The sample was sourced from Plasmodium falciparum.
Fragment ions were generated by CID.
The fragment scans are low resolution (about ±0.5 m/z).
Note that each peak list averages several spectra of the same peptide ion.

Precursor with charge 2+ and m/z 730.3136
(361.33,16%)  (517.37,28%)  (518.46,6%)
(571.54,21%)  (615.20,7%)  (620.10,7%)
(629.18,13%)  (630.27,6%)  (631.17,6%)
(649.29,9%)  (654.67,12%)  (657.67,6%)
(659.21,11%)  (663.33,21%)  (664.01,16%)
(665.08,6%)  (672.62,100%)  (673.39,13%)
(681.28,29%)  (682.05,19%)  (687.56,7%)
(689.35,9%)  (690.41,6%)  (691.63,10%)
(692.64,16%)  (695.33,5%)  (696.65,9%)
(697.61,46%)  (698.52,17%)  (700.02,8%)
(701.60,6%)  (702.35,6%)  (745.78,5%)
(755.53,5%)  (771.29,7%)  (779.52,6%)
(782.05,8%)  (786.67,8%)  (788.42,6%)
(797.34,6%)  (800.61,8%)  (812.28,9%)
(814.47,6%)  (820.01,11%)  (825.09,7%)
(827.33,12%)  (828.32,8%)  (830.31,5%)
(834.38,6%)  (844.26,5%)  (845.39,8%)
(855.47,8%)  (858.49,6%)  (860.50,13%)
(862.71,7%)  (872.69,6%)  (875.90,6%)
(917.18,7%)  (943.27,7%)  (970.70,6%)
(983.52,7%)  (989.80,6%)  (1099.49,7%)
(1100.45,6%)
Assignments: 361.33 [y3]; 517.37 [y5]; 518.46 [y5 iso1]; 664.01 [y12-H2O^2+]; 672.62 [y12^2+]; 681.28 [p-H3PO4^2+]; 812.28 [b7-H2O]; 830.31 [b7]; 845.39 [b8-H3PO4]; 860.50 [y8]; 943.27 [b8]; 1099.49 [b10]; 1100.45 [b10 iso1]
Proposed peptides:
- DST[+79.9663]SEDDIGVTIK (prob. 50%)
- DSTS[+79.9663]EDDIGVTIK (prob. 35%)
- DS[+79.9663]TSEDDIGVTIK (prob. 15%)
Same sequence; the site is what is uncertain.
From protein: Proliferating cell nuclear antigen 1 (PCNA1, P61074); Position in protein: 188-200; Protein's organism: Plasmodium falciparum